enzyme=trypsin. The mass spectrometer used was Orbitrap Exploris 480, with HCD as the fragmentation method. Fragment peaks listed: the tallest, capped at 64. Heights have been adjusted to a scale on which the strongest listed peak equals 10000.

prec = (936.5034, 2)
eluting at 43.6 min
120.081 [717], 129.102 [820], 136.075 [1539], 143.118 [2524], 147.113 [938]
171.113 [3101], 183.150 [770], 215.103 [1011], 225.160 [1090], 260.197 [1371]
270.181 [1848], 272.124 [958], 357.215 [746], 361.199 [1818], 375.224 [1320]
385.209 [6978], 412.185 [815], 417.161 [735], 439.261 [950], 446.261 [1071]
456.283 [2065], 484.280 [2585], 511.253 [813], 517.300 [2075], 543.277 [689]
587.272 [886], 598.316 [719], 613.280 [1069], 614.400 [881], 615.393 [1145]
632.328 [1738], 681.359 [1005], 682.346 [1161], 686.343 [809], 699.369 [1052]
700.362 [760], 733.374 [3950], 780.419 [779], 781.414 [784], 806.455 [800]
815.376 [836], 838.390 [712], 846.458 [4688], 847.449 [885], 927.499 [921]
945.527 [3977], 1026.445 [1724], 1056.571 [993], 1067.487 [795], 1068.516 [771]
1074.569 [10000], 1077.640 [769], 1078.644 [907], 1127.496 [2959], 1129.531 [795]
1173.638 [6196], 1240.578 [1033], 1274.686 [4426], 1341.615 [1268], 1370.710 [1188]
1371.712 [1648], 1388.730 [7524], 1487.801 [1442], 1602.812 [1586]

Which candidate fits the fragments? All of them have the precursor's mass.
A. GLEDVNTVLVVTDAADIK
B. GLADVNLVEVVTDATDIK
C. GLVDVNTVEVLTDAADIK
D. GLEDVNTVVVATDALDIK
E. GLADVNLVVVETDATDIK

The answer is C.

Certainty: very strong, 99%
Matched peaks: 129.102: y1-18, 143.118: a2, 147.113: y1, 171.113: b2, 215.103: int VD, 260.197: y2, 270.181: b3, 357.215: y3-18, 375.224: y3, 385.209: b4, 446.261: y4, 456.283: a5, 484.280: b5, 517.300: y5, 598.316: b6, 632.328: y6, 681.359: b7-18, 682.346: b7-17, 699.369: b7, 733.374: y7, 780.419: b8-18, 781.414: b8-17, 846.458: y8, 927.499: prec-18^2, 945.527: y9, 1074.569: y10, 1173.638: y11, 1274.686: y12, 1370.710: y13-18, 1371.712: y13-17, 1388.730: y13, 1487.801: y14, 1602.812: y15